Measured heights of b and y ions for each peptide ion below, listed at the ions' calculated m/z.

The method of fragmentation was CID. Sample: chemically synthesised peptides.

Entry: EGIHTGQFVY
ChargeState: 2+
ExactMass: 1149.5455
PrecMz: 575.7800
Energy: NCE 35
mz: [485.243, 969.479, 426.206, 870.410, 182.081, 435.709, 281.150, 723.342, 428.218, 511.259, 437.214, 714.346, 269.635, 538.262, 556.277, 851.405, 187.071, 300.155]
intensity: [100, 59, 39, 33, 28, 26, 10, 9, 8, 5, 4, 4, 3, 2, 2, 2, 1, 1]
ion: ["b9++", "b9", "y7++", "b8", "y1", "b8++", "y2", "b7", "y3", "y9++", "b4", "y6", "b5++", "b5", "y4", "y7", "b2", "b3"]

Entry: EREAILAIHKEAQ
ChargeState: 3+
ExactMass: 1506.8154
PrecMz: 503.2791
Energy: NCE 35
mz: [681.380, 612.310, 783.436, 599.315, 475.251, 306.659, 486.231, 712.399, 725.394, 896.520, 363.201, 645.862, 796.431, 398.719, 581.341, 455.261, 517.293, 392.222, 356.703, 243.619, 286.151, 415.194, 147.076, 448.764, 689.894, 218.114, 547.322, 611.843, 347.156, 300.161, 909.515, 1033.579, 511.803]
intensity: [100, 99, 69, 51, 44, 41, 33, 32, 32, 31, 30, 27, 25, 24, 23, 21, 15, 14, 10, 9, 9, 7, 6, 6, 5, 4, 4, 4, 3, 2, 2, 2, 1]
ion: ["b12++", "y5", "b7", "b5", "y4", "y5++", "b4", "b6", "y6", "b8", "y6++", "b11++", "y7", "y7++", "b10++", "y8++", "b9++", "b7++", "b6++", "b4++", "b2", "b3", "y1", "b8++", "y12++", "y2", "y10++", "y11++", "y3", "b5++", "y8", "b9", "y9++"]

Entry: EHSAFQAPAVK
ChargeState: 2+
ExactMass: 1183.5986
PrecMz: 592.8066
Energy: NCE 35
mz: [918.504, 760.435, 414.271, 485.308, 267.109, 831.472, 613.367, 528.285, 771.342, 1038.500, 572.246, 354.141, 700.305, 380.721, 425.178, 519.754, 246.181, 939.432, 317.218, 470.220]
intensity: [100, 50, 38, 34, 32, 32, 30, 17, 14, 10, 8, 7, 7, 6, 5, 5, 3, 3, 2, 2]
ion: ["y9", "y7", "y4", "y5", "b2", "y8", "y6", "y10++", "b7", "b10", "b5", "b3", "b6", "y7++", "b4", "b10++", "y2", "b9", "y3", "b9++"]

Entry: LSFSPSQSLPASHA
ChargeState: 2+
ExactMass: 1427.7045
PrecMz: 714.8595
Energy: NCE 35
mz: [994.495, 482.236, 670.336, 682.352, 614.801, 541.267, 947.483, 497.751, 1081.527, 435.224, 619.309, 658.318, 595.320, 747.367, 897.442, 532.277, 810.410, 227.114, 314.146, 449.225, 834.399, 1228.596, 341.680, 385.183, 1044.536, 405.709, 1115.573, 1202.605]
intensity: [100, 88, 84, 48, 40, 36, 30, 24, 24, 15, 15, 15, 12, 12, 12, 10, 7, 4, 4, 4, 4, 4, 3, 3, 3, 1, 1, 1]
ion: ["y10", "y5", "b13++", "y7", "y12++", "y11++", "b9", "y10++", "y11", "b4", "b6", "y13++", "y6", "b7", "y9", "b5", "y8", "y2", "y3", "y9++", "b8", "y12", "y7++", "y4", "b10", "y8++", "b11", "b12"]

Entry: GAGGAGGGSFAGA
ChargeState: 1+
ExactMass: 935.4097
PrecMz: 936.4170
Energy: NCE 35
mz: [790.348, 847.369, 808.358, 623.278, 719.311, 751.337, 694.315, 572.242, 879.396, 566.257, 428.189]
intensity: [100, 83, 62, 38, 31, 28, 21, 14, 14, 10, 7]
ion: ["b11", "b12", "y11", "y8", "b10", "y10", "y9", "b9", "y12", "y7", "b7"]

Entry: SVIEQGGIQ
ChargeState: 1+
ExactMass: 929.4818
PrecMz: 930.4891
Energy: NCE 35
mz: [784.420, 744.389, 671.336, 502.262, 631.305, 557.293, 614.314, 429.234, 374.203]
intensity: [100, 19, 18, 16, 16, 9, 8, 4, 2]
ion: ["b8", "y7", "b7", "y5", "y6", "b5", "b6", "b4", "y4"]

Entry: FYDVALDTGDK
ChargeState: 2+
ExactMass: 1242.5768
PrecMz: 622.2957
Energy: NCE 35
mz: [933.452, 719.357, 648.320, 426.166, 535.236, 525.234, 818.425, 311.139, 596.271, 709.356, 420.209, 824.383, 1096.516, 1097.479, 319.161, 925.430, 982.452]
intensity: [100, 82, 43, 34, 30, 27, 27, 25, 25, 16, 9, 8, 5, 4, 3, 3, 2]
ion: ["y9", "y7", "y6", "b3", "y5", "b4", "y8", "b2", "b5", "b6", "y4", "b7", "y10", "b10", "y3", "b8", "b9"]

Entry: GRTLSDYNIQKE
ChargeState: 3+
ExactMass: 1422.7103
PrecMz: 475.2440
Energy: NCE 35
mz: [510.759, 404.214, 397.706, 631.341, 574.788, 517.298, 630.321, 454.217, 638.836, 276.155, 316.174, 907.427, 793.384, 259.153, 428.262, 515.294, 1148.569, 148.060, 794.404, 258.150, 1020.511, 214.130, 909.431]
intensity: [100, 69, 67, 46, 42, 38, 36, 34, 31, 28, 20, 16, 11, 10, 9, 8, 8, 6, 6, 4, 4, 1, 1]
ion: ["b9++", "y3", "y6++", "y5", "b10++", "y4", "b6", "b8++", "b11++", "y2", "y5++", "b8", "b7", "y4++", "b4", "b5", "b10", "y1", "y6", "b5++", "b9", "b2", "y7"]

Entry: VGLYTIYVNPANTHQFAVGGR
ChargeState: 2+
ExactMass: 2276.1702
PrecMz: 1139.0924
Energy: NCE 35
mz: [1254.634, 1368.677, 1630.808, 1467.745, 871.453, 972.501, 1086.544, 734.394, 872.450, 922.974, 606.336, 1989.023, 1004.505, 459.267, 1023.551, 1157.581, 1671.849, 810.440, 909.508, 1543.790, 815.908, 1743.893, 1818.917, 388.230, 647.376, 909.962, 1889.954, 684.842, 1061.047, 1089.558, 1120.604, 1406.731, 1844.940, 433.245, 534.292, 627.821, 1305.684]
intensity: [100, 78, 34, 29, 14, 12, 12, 11, 10, 10, 9, 8, 7, 6, 6, 6, 6, 5, 5, 5, 4, 4, 4, 3, 3, 3, 3, 2, 2, 2, 2, 2, 2, 1, 1, 1, 1]
ion: ["y12", "y13", "y15", "y14", "y8", "y9", "y10", "y7", "y16++", "y17++", "y6", "b18", "y18++", "y5", "b9", "y11", "b15", "b7", "b8", "b14", "y15++", "y16", "b16", "y4", "b6", "b16++", "b17", "y13++", "y19++", "y20++", "b10", "b13", "y17", "b4", "b5", "y12++", "b12"]

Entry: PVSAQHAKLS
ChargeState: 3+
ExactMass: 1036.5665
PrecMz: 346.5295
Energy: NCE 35
mz: [421.230, 470.764, 418.266, 197.128, 310.661, 278.166, 466.769, 410.227, 555.325, 483.256, 219.134, 355.198, 377.714, 106.050, 110.071, 284.160]
intensity: [100, 36, 16, 11, 10, 9, 9, 8, 6, 5, 3, 3, 3, 2, 2, 1]
ion: ["y8++", "y9++", "y4", "b2", "b6++", "y5++", "b9++", "b8++", "y5", "b5", "y2", "b4", "y7++", "y1", "immonium H", "b3"]

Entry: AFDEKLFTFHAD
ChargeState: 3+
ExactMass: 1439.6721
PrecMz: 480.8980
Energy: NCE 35
mz: [611.791, 463.182, 685.325, 219.113, 554.277, 590.257, 425.708, 489.209, 591.277, 334.140, 369.166, 654.325, 704.361, 737.325, 352.684]
intensity: [100, 16, 15, 14, 9, 7, 3, 3, 3, 2, 2, 2, 2, 2, 1]
ion: ["y10++", "b4", "y11++", "b2", "y9++", "y5", "y7++", "y4", "b5", "b3", "y6++", "b11++", "b6", "y6", "b6++"]

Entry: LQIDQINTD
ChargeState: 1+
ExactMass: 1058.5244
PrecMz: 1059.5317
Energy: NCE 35
mz: [926.494, 711.404, 825.446, 590.278, 598.320, 470.261, 818.389, 946.448, 705.305, 355.234]
intensity: [100, 47, 31, 11, 11, 10, 9, 4, 2, 1]
ion: ["b8", "b6", "b7", "y5", "b5", "b4", "y7", "y8", "y6", "b3"]

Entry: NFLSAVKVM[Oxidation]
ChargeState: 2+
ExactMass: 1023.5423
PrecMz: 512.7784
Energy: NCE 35
mz: [650.354, 375.203, 763.438, 262.119, 492.285, 563.322, 393.217, 462.235, 632.340, 533.272, 859.504, 382.223, 455.757, 265.122, 760.435, 166.053, 430.255]
intensity: [100, 69, 69, 39, 36, 31, 22, 22, 13, 8, 6, 4, 4, 3, 3, 2, 2]
ion: ["y6", "b3", "y7", "b2", "y4", "y5", "y3", "b4", "b6", "b5", "b8", "y7++", "y8++", "y2", "b7", "y1", "b8++"]